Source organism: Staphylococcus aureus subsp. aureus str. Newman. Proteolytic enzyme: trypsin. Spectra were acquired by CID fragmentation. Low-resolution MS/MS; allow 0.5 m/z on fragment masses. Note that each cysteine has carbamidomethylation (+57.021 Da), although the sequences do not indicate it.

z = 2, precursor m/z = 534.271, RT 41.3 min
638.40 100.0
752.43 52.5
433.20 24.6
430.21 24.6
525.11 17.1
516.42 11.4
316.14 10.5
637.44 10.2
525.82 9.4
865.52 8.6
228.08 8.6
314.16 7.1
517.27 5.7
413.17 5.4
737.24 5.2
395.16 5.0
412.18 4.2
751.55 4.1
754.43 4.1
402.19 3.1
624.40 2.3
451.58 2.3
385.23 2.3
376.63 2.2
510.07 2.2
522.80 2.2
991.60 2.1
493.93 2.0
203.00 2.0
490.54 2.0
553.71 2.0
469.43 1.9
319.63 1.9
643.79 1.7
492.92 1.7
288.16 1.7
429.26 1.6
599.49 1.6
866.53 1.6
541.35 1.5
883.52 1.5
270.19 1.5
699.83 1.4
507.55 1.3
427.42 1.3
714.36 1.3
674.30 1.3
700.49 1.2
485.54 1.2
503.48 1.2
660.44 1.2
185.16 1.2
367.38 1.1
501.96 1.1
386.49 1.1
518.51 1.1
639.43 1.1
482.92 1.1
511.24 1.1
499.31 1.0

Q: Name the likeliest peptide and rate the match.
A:
1. SDINPNIER[Label:13C(6)15N(4)], 0.99

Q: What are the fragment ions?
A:
638.40: y(5)+
752.43: y(6)+
433.20: y(7)++
430.21: b(4)+
525.11: precursor-H2O++
316.14: b(3)+
865.52: y(7)+
314.16: y(2)+
413.17: b(4)-NH3+
412.18: b(4)-H2O+
754.43: b(7)+
402.19: a(4)+
624.40: b(6)-NH3+
203.00: b(2)+
866.53: y(7)+ isotope
639.43: y(5)+ isotope

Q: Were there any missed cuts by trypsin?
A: No site was missed.

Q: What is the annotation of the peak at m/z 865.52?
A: The m/z 865.52 peak is y(7)+, meaning the last 7 residues (INPNIER), charge 1+.